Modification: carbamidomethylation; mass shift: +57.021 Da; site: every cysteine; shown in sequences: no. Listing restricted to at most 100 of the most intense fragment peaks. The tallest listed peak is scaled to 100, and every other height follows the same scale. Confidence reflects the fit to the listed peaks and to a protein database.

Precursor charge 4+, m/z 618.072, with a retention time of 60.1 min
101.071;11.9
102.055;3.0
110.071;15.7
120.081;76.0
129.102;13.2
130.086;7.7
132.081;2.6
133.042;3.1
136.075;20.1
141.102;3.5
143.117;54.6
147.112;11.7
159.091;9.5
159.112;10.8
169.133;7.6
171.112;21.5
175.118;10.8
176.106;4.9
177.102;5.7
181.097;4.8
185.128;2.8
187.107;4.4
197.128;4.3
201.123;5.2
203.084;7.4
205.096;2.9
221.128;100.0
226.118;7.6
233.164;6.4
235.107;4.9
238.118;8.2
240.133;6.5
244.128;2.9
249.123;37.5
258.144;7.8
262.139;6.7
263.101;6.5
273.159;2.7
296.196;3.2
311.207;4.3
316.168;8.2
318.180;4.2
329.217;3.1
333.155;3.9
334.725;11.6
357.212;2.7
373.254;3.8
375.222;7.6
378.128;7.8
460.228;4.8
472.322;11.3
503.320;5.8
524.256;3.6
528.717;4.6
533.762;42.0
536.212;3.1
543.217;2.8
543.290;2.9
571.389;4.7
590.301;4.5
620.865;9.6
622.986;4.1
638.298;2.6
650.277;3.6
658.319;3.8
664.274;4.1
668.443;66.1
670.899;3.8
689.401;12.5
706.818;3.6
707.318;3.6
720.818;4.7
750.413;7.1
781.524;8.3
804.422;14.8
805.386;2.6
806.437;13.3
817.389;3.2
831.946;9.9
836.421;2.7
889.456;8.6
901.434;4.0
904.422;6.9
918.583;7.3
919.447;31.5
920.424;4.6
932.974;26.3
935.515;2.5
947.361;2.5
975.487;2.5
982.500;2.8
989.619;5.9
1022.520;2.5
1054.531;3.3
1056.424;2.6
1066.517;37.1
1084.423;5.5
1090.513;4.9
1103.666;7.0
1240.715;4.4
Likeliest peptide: TFLGSVSDYCVHNAHIPVVVVR (confidence 0.99)
PTMs: only the fixed ones; Molecular formula: C111H173N31O31S; Theoretical neutral mass: 2468.2634 Da; Bond coverage: 17 of 21; From protein: Uncharacterized protein LOC116304096 (LOC116304096, A0A6P8IR66); Residues: 132-153; Neutral mass: 2468.259 Da; Residues the ladder does not order: T1-F2, G4-S5, C10-V11
Peak labels: 110.071 -> H immonium, 120.081 -> F immonium, 133.042 -> C(cam) immonium, 136.075 -> Y immonium, 159.112 -> SV-CO internal, 169.133 -> PV-CO internal, 175.118 -> y1, 187.107 -> SV internal, 197.128 -> PV internal, 221.128 -> a2, 226.118 -> GSV-H2O internal, 240.133 -> LGS-H2O internal, 244.128 -> GSV internal, 249.123 -> b2, 258.144 -> LGS internal, 296.196 -> PVV internal, 334.725 -> y6++, 357.212 -> LGSV internal, 373.254 -> y3, 472.322 -> y4, 571.389 -> y5, 620.865 -> y11++, 668.443 -> y6, 750.413 -> y13++, 781.524 -> y7, 831.946 -> y14++, 889.456 -> y15++, 918.583 -> y8, 932.974 -> y16++, 982.500 -> y17++, 989.619 -> y9, 1054.531 -> y19++, 1103.666 -> y10, 1240.715 -> y11
Looks chimeric with: GLFDDWKLDK [z=2] - 147.112 -> y1, 171.112 -> b2, 262.139 -> y2, 318.180 -> b3, 375.222 -> y3, 503.320 -> y4, 804.422 -> y6, 919.447 -> y7, 975.487 -> b8, 1066.517 -> y8, 1090.513 -> b9

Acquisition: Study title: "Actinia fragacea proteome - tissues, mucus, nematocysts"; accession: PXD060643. Sample organism: Actinia fragacea. Sample conditions: material: nematocysts; extract: SDT buffer protein extract, trypsin digest. The digestion used trypsin. Instrument of acquisition: Q Exactive HF.